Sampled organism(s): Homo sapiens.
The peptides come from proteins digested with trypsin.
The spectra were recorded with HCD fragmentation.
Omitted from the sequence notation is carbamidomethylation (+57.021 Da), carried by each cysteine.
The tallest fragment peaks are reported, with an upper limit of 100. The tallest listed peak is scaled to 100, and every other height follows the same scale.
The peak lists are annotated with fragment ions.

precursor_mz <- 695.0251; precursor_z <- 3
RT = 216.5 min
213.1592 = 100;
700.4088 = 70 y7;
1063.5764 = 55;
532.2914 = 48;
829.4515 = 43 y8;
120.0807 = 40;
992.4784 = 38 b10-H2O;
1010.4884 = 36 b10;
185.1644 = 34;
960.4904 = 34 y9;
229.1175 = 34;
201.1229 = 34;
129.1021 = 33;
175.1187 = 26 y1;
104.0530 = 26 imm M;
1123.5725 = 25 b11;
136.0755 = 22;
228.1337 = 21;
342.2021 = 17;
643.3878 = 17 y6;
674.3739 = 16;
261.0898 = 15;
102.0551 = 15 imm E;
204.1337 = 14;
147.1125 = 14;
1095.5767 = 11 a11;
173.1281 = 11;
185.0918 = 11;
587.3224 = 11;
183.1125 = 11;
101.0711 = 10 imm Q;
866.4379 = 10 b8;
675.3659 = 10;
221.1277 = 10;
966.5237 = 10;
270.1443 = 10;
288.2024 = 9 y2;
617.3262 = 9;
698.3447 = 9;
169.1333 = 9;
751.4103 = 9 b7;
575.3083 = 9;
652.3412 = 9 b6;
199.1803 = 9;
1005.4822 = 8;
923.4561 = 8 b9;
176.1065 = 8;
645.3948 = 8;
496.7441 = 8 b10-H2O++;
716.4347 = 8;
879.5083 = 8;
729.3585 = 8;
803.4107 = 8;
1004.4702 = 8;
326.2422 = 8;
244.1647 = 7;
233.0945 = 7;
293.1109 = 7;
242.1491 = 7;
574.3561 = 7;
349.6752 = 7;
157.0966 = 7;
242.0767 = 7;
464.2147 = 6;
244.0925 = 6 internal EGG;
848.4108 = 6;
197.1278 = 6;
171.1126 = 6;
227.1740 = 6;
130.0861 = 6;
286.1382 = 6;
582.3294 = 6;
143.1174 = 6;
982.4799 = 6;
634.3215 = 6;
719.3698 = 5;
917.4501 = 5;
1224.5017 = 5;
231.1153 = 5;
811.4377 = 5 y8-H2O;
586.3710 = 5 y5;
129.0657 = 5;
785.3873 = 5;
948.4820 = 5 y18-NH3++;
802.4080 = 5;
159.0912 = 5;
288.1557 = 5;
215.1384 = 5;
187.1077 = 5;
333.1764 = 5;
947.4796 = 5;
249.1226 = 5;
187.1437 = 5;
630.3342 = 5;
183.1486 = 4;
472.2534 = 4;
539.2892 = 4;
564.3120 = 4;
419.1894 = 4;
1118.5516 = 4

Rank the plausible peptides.
[Acetyl]-AGPRVEVDGSIMEGGGQILR (confident)
Further peaks fit a co-eluting peptide: VLIPSYAAGSIIGK (2+), giving y1 147.1125, y2 204.1337, b2 213.1592, b3 326.2422, y6 574.3561, y7 645.3948, y10 966.5237, y11 1063.5764